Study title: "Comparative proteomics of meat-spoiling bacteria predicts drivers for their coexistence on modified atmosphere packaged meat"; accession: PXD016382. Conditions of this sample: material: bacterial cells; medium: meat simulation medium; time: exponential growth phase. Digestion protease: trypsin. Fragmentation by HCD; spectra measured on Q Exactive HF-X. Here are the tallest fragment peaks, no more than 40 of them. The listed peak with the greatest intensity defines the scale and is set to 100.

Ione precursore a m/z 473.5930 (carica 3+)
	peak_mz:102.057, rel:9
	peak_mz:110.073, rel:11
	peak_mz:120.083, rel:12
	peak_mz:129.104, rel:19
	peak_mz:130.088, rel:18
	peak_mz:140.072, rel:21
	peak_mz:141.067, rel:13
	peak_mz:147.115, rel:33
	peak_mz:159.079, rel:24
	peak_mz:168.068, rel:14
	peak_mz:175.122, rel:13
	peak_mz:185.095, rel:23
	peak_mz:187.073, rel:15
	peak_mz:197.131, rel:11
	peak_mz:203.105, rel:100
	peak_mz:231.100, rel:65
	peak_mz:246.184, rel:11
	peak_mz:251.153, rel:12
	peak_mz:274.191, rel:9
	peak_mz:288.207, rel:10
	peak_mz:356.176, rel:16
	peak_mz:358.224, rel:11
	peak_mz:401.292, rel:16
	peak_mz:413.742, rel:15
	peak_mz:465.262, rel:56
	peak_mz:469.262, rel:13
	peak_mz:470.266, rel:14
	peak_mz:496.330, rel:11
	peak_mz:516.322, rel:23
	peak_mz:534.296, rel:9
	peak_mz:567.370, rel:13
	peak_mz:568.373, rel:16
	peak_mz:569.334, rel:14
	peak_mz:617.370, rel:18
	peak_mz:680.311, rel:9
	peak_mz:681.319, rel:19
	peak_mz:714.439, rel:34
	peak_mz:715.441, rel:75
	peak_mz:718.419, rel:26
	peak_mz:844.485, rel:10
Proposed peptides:
1) KNLSLDDVQASTK - 0.60
Annotation:
	peak_mz:102.057, rel:9, assignment:unknown
	peak_mz:110.073, rel:11, assignment:unknown
	peak_mz:120.083, rel:12, assignment:unknown
	peak_mz:129.104, rel:19, assignment:unknown
	peak_mz:130.088, rel:18, assignment:y1-NH3
	peak_mz:140.072, rel:21, assignment:unknown
	peak_mz:141.067, rel:13, assignment:unknown
	peak_mz:147.115, rel:33, assignment:y1
	peak_mz:159.079, rel:24, assignment:unknown
	peak_mz:168.068, rel:14, assignment:unknown
	peak_mz:175.122, rel:13, assignment:unknown
	peak_mz:185.095, rel:23, assignment:unknown
	peak_mz:187.073, rel:15, assignment:unknown
	peak_mz:197.131, rel:11, assignment:unknown
	peak_mz:203.105, rel:100, assignment:unknown
	peak_mz:231.100, rel:65, assignment:unknown
	peak_mz:246.184, rel:11, assignment:unknown
	peak_mz:251.153, rel:12, assignment:unknown
	peak_mz:274.191, rel:9, assignment:unknown
	peak_mz:288.207, rel:10, assignment:unknown
	peak_mz:356.176, rel:16, assignment:unknown
	peak_mz:358.224, rel:11, assignment:unknown
	peak_mz:401.292, rel:16, assignment:unknown
	peak_mz:413.742, rel:15, assignment:unknown
	peak_mz:465.262, rel:56, assignment:unknown
	peak_mz:469.262, rel:13, assignment:unknown
	peak_mz:470.266, rel:14, assignment:unknown
	peak_mz:496.330, rel:11, assignment:unknown
	peak_mz:516.322, rel:23, assignment:unknown
	peak_mz:534.296, rel:9, assignment:y5
	peak_mz:567.370, rel:13, assignment:unknown
	peak_mz:568.373, rel:16, assignment:unknown
	peak_mz:569.334, rel:14, assignment:unknown
	peak_mz:617.370, rel:18, assignment:unknown
	peak_mz:680.311, rel:9, assignment:unknown
	peak_mz:681.319, rel:19, assignment:unknown
	peak_mz:714.439, rel:34, assignment:unknown
	peak_mz:715.441, rel:75, assignment:unknown
	peak_mz:718.419, rel:26, assignment:unknown
	peak_mz:844.485, rel:10, assignment:unknown